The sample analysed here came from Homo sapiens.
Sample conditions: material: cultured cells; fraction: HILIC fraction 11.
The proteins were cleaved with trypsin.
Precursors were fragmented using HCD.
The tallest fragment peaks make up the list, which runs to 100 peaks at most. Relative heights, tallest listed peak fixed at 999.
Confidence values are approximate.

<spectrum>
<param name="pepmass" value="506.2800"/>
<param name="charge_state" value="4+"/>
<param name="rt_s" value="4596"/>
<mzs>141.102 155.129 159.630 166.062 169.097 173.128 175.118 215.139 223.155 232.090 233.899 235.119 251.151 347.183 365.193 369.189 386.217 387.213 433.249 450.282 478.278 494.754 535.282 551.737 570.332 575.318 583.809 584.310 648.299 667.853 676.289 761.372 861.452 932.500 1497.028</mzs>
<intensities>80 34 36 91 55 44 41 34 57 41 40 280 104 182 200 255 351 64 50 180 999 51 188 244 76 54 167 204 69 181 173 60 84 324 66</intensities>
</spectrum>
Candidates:
1. HINLPLPAPHAQYAIPNR	very likely, 90%
Mass error: -2.5 ppm | Share of listed intensity explained: 78% | Bond coverage: 11 of 17 | Source protein: Probable helicase with zinc finger domain (HELZ, P42694) | Organism: Homo sapiens | Neutral mass: 2021.091 Da | Residues the ladder does not order: H1-I2, P5-L6, P7-A8, Q12-Y13, A14-I15, P16-N17
Marked peaks:
- 141.10: int. PA-CO
- 169.10: int. PA
- 175.12: y1+
- 223.16: a2+
- 235.12: int. PH
- 251.15: b2+
- 347.18: b3-H2O+
- 365.19: b3+
- 369.19: y3-NH3+
- 386.22: y3+
- 450.28: a4+
- 478.28: b4+
- 535.28: y9++
- 570.33: y5+
- 583.81: y10++
- 584.31: y10++ isotope
- 667.85: y12++
- 861.45: y7+
- 932.50: y8+